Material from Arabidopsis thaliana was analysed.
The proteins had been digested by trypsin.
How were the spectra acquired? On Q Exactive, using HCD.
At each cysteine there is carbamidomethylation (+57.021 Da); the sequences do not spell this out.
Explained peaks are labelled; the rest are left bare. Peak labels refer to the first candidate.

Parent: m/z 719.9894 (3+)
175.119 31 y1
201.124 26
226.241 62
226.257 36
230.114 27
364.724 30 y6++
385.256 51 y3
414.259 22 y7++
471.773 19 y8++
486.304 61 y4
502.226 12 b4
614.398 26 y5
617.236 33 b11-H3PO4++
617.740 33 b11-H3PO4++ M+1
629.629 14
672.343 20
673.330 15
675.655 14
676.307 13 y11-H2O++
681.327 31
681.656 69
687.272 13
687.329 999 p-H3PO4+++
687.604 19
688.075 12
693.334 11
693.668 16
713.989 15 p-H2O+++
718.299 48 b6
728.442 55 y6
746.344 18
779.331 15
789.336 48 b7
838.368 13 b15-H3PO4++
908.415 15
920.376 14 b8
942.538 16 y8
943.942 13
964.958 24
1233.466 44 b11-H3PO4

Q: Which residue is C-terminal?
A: Arginine (R).

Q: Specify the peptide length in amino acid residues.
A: 18 residues long.

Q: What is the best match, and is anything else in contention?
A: RTDESEAMS(ph)EDVNKTPLR (99%)

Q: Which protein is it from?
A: Protein CROWDED NUCLEI 1 (CRWN1, F4HRT5), residues 1085 to 1102; it is shared, with other genes numbering 1.

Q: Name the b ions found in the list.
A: b4, b6, b7 and b8.

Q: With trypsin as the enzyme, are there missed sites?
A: 2; cleavage was missed after R1 and K14.

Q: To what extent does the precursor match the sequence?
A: Theory gives m/z 719.9876; the error is then +2.5 ppm.